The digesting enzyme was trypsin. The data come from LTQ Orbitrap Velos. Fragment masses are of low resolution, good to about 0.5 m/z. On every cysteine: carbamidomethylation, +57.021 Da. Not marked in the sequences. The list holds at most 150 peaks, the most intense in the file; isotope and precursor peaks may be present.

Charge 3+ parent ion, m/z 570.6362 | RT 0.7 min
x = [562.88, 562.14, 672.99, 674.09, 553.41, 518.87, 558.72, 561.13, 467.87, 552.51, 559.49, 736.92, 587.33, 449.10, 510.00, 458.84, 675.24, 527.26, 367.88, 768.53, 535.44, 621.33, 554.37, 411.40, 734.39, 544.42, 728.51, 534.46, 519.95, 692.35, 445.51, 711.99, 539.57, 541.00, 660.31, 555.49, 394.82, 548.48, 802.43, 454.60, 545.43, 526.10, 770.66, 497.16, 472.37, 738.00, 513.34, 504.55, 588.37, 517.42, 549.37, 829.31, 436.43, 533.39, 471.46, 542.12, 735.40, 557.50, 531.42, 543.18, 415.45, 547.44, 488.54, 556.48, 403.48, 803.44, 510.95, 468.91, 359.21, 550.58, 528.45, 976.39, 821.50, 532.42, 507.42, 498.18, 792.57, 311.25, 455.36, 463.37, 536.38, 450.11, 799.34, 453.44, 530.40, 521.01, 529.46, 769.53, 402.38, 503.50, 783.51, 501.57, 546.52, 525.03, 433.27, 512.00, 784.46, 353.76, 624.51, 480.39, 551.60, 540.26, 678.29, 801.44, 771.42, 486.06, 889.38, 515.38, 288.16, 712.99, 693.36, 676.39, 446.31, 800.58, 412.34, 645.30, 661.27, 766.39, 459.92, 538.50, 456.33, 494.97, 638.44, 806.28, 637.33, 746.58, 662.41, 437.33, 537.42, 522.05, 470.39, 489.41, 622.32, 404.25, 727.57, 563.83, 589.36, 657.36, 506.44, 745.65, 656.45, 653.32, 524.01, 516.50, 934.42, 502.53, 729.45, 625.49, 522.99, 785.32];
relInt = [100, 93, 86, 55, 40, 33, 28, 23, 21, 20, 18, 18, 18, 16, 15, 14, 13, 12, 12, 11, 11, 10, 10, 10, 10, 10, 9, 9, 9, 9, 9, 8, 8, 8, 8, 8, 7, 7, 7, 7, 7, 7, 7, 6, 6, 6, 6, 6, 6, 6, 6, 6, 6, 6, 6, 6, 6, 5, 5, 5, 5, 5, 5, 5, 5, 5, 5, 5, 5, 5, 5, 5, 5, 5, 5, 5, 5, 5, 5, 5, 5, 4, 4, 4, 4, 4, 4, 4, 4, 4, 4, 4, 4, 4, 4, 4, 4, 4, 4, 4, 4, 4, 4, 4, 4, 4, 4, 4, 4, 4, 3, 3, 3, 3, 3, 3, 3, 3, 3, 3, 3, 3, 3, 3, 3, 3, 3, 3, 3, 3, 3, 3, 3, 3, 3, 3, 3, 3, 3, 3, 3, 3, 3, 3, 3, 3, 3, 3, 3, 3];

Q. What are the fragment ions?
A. y2 +LR (288.16) | y5 +GNQ (587.33) | y7 +QS (802.43) | y8++ +S (445.51) | b5 (621.33) | b6 +I (734.39) | b6++ (367.88) | b7 +S (821.50) | b7++ (411.40) | b9++ +SQ (518.87) | b10++ +S (562.14) | b13++ +GNQ (711.99) | b14++ +L (768.53) | b9-H2O++ (510.00) | b10-H2O++ (553.41) | y5 13C (588.37) | b5 13C (622.32) | b6 13C (735.40)

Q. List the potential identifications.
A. HRDLVISSQSGNQLR
Estimated probability: 0.99

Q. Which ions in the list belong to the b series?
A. b5, b6, b7, b9, b10, b13 and b14.

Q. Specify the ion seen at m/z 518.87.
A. The ion at m/z 518.87 is b9++, corresponding to the first 9 residues (HRDLVISSQ), charge 2+.

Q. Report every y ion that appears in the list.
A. y2, y5, y7 and y8.